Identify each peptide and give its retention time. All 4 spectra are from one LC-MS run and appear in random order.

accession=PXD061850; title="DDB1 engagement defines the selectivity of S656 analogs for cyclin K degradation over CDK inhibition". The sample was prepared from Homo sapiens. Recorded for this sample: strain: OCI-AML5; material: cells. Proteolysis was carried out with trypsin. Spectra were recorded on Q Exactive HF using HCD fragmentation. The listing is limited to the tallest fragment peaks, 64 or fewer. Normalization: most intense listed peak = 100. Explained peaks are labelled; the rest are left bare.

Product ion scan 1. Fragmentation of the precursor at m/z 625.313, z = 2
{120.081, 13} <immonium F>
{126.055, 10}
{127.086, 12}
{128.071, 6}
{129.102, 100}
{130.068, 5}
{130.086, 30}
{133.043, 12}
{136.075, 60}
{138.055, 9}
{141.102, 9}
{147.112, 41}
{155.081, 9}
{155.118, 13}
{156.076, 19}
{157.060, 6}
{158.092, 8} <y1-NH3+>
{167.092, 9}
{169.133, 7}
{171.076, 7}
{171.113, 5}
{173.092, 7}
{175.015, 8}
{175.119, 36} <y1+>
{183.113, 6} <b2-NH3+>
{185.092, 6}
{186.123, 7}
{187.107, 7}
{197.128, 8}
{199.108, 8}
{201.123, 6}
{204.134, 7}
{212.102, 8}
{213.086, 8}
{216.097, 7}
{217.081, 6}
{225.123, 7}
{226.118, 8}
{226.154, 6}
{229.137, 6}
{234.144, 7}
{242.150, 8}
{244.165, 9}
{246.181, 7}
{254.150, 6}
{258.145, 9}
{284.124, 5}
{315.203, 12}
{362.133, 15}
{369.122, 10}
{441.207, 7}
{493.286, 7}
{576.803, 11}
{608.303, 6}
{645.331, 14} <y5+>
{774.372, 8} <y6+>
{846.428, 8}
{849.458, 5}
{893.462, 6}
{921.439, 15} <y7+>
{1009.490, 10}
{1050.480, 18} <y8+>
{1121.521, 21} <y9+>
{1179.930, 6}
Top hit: KAEFEEQNVR, probability 99%
Eluted at 29.0 min

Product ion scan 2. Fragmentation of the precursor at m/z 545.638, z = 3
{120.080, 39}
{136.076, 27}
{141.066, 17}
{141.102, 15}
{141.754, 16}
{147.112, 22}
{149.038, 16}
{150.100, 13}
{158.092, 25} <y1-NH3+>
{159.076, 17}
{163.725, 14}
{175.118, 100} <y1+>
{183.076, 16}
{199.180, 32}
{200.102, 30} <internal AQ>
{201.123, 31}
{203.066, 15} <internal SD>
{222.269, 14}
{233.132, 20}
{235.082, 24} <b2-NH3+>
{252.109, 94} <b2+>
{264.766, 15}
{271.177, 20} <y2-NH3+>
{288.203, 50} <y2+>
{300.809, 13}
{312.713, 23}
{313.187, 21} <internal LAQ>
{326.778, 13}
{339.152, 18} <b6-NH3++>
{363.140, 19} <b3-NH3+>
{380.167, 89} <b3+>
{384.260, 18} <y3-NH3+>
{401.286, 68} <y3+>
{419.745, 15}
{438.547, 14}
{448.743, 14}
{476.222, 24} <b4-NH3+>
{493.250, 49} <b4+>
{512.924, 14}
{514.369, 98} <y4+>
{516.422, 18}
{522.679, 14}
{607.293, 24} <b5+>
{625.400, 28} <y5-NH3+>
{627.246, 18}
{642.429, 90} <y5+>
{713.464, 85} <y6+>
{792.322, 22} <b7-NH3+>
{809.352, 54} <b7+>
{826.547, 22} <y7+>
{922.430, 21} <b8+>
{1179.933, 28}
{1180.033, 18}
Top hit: NHQINSDLAQLLLR, probability 99%
Eluted at 112.4 min

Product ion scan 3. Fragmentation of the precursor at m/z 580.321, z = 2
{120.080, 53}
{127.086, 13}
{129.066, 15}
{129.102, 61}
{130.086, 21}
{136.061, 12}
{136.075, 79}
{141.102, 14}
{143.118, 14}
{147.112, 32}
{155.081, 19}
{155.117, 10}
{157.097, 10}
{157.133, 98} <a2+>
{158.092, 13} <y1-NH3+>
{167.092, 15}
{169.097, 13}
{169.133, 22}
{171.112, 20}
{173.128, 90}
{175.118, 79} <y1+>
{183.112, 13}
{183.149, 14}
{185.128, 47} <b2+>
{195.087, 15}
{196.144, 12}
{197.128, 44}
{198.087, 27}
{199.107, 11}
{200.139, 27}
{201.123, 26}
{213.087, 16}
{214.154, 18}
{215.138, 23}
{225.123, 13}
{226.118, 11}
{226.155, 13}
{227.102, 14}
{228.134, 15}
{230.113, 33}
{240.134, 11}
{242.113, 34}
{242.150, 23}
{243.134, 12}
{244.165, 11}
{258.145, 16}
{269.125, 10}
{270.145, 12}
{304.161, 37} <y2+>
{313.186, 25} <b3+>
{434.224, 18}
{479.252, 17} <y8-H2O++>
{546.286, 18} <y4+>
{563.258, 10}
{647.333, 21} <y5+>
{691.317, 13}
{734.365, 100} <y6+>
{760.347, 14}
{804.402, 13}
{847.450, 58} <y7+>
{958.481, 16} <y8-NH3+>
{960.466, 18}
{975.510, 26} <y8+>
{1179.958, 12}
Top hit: ALQISTLEER, probability 99%
Eluted at 70.3 min

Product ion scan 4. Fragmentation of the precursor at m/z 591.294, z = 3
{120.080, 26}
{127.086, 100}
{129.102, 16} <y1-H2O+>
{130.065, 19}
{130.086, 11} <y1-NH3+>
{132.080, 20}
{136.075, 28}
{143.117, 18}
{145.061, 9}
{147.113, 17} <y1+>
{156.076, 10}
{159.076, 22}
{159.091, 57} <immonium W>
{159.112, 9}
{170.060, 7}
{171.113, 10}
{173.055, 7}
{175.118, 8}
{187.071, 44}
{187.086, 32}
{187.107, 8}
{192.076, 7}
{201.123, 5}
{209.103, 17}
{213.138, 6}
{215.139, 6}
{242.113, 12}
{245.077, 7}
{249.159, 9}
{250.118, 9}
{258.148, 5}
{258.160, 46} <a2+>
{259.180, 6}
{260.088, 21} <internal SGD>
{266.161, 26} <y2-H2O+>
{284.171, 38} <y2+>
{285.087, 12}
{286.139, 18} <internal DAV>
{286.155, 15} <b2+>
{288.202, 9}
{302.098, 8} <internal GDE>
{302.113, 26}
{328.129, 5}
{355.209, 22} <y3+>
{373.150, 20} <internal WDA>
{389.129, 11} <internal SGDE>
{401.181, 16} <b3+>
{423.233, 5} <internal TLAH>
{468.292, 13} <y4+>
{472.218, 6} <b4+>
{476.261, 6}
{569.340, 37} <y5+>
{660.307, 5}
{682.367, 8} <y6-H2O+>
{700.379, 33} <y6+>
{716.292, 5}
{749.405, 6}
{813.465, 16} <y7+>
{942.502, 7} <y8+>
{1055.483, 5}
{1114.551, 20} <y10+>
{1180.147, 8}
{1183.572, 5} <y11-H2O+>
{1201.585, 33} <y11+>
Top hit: VWDAVSGDELMTLAHK, probability 99%
Eluted at 101.8 min